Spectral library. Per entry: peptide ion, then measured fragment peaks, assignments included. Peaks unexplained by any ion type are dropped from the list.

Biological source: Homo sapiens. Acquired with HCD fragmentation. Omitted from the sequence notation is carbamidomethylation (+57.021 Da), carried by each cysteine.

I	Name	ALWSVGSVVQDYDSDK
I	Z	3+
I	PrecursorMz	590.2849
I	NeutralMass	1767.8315
m/z       abundance ion
=============================
101.071   149       imm(Q)
129.102   168       y1-H2O
130.086   116       y1-NH3
136.076   520       imm(Y)
147.113   238       y1
157.134   883       a2
159.092   999       imm(W)
159.112   252       int(SV-CO)
185.129   378       b2
187.108   149       int(SV)
228.134   150       int(VQ)
244.092   87        int(QD)
244.130   168       y2-H2O
246.123   64        int(WS-CO)
251.102   111       int(DY-CO)
256.108   151       int(WS-H2O)
262.140   144       y2
274.119   157       int(WS)
279.097   90        int(DY)
331.161   48        y3-H2O
343.196   76        int(VGSV)
349.172   434       y3
371.205   71        b3
426.672   255       y7-H2O++
435.677   86        y7++
440.228   123       b4-H2O
458.240   87        b4
464.199   360       y4
485.211   99        y8++
539.298   165       b5-H2O
614.329   64        b6
627.261   494       y5
683.352   188       b7-H2O
701.361   84        b7
742.289   959       y6
782.422   147       b8-H2O
852.338   243       y7-H2O
853.322   774       y7-NH3
870.348   739       y7
969.416   502       y8
1068.479  53        y9
1212.540  198       y11
Conf.: 0.99

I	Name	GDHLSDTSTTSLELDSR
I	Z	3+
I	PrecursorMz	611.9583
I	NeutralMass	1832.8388
m/z       abundance ion
=============================
158.094   40        y1-NH3
161.093   39        int(TS-CO)
171.078   52        int(TS-H2O)
173.129   66        int(LS-CO)
175.120   58        y1
189.089   39        int(TS)
201.123   40        int(LS)
215.140   51        int(LE-CO)
225.123   50        int(LE-H2O)
243.135   85        int(LE)
262.152   999       y2
310.116   254       b3
354.653   49        b7-H2O++
377.181   193       y3
423.197   80        b4
448.691   65        b9-H2O++
490.265   301       y4
619.307   990       y5
625.260   88        b6
708.295   64        b7-H2O
726.308   77        b7
732.397   468       y6
795.327   103       b8-H2O
813.342   87        b8
819.424   632       y7
914.399   65        b9
920.479   305       y8
1084.463  92        b11-H2O
Conf.: 0.99

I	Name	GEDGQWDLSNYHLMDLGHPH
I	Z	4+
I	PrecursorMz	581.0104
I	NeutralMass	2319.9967
m/z       abundance ion
=============================
110.072   413       imm(H)
136.076   48        imm(Y)
145.062   80        int(DG-CO)
156.078   285       y1
159.077   600       a2
159.092   459       imm(W)
169.062   78        b2-H2O
173.057   158       int(DG)
186.088   137       int(GQ)
187.072   533       b2
201.124   208       int(LS)
202.084   60        int(SN)
229.119   56        int(DL)
235.120   608       y2-H2O
251.152   47        int(HL)
253.131   999       y2
280.652   42        y5++
284.086   91        b3-H2O
301.114   212       int(DGQ)
302.102   113       b3
302.113   97        int(WD)
308.173   42        int(LGH)
341.110   50        b4-H2O
359.121   49        b4
372.179   41        y3-H2O
390.192   36        y3
447.212   162       y4
469.170   58        b5-H2O
470.158   115       b5-NH3
487.183   106       b5
497.221   46        int(HLMD)
502.206   100       int(SNYH)
528.759   166       y9++
560.297   226       y5
610.296   101       y10++
667.318   184       y11++
675.324   153       y6
701.825   50        y12-H2O++
702.319   71        y12-NH3++
710.828   493       y12++
758.863   56        y13-NH3++
767.371   226       y13++
806.365   295       y7
815.879   44        y14-H2O++
816.376   56        y14-NH3++
824.884   271       y14++
917.924   135       y15++
918.424   167       y15++ isotope
919.447   280       y8
1056.509  143       y9
1219.578  39        y10
Conf.: 0.99

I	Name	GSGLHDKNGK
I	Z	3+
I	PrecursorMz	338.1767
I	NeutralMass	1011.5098
m/z       abundance ion
=============================
110.072   397       imm(H)
117.066   317       a2
127.050   36        b2-H2O
129.102   409       y1-H2O
130.086   132       y1-NH3
143.118   209       int(GL-CO)
145.061   211       b2
147.113   108       y1
171.112   36        int(GL)
186.122   28        y2-H2O
204.134   149       y2
215.127   21        y4-NH3++
223.641   27        y4++
251.152   42        int(LH)
253.093   216       int(HD)
275.121   35        b6-H2O++
290.160   138       y8+++
308.172   149       int(GLH)
318.176   168       y3
319.171   390       y9+++
332.171   193       precursor-H2O+++
340.678   357       y6-H2O++
341.173   207       y6-NH3++
349.683   999       y6++
406.224   290       y7++
423.197   124       int(GLHD)
425.729   66        y8-H2O++
426.225   115       y8-NH3++
429.250   28        y4-NH3
434.211   34        b5-H2O
434.735   902       y8++
446.269   201       y4
478.251   167       y9++
543.291   132       y5-H2O
544.272   42        y5-NH3
561.298   442       y5
680.349   63        y6-H2O
681.337   44        y6-NH3
698.357   257       y6
Conf.: 0.99

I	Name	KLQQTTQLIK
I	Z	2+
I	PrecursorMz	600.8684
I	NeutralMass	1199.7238
m/z       abundance ion
=============================
129.102   999       y1-H2O
130.086   240       y1-NH3
147.113   434       y1
224.176   33        b2-H2O
230.114   49        int(QT)
242.150   47        int(LQ)
242.185   94        b2
260.196   281       y2
341.696   51        b6-H2O++
370.245   88        b3
373.281   48        y3
414.728   44        b7++
480.280   58        y8++
592.358   244       precursor-NH3++
703.430   188       y6
811.428   65        b7-NH3
828.456   338       b7
831.493   131       y7
924.516   81        b8-NH3
941.541   468       b8
959.547   300       y8
1054.626  83        b9
1072.637  280       y9
Conf.: 0.99